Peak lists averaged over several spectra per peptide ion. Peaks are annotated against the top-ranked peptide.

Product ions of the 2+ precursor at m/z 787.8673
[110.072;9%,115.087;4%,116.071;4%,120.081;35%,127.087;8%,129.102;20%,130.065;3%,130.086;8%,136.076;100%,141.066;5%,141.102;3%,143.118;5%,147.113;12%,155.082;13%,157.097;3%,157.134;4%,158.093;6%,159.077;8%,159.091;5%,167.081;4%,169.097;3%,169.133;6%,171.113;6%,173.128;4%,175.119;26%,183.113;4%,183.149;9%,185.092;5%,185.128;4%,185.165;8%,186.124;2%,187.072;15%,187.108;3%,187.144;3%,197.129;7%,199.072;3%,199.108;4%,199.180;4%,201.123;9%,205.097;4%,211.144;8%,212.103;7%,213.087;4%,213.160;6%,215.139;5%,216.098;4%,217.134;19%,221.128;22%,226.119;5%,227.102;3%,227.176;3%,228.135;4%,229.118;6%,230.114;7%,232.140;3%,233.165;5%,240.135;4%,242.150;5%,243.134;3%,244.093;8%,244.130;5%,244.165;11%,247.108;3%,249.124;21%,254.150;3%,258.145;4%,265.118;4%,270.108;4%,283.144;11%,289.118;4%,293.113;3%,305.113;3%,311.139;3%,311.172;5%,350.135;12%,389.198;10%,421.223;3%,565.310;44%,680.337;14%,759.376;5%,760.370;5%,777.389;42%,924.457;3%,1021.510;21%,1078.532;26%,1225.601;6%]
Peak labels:
mz,ion
175.12,y1 +R
565.31,y5
680.34,y6 +N[Deamidated]
777.39,y7 +P
389.20,y7++
924.46,y8 +F
1021.51,y9 +P
1078.53,y10 +G
1225.60,y11 +F
187.07,b2 +GE
350.14,b3 +Y
158.09,y1-NH3
760.37,y7-NH3
159.08,a2
127.09,internal GP-CO
143.12,internal AV-CO
155.08,internal GP
171.11,internal AV
185.09,internal PN[Deamidated]-CO
205.10,internal FG
213.09,internal PN[Deamidated]
265.12,internal EY-CO
270.11,internal PN[Deamidated]G
283.14,internal YF-CO
293.11,internal EY
311.14,internal YF
120.08,F immonium
136.08,Y immonium
Putative peptide: GEYFGPFPN[Deamidated]GYAVR
Confidence: 0.99
Theoretical neutral mass: 1573.7201 Da; Intensity explained: 56%; Organism: Escherichia coli; Stretches of unproven order: G1-E2, G10-V13

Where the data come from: Organism: Escherichia coli. Fragmentation: HCD.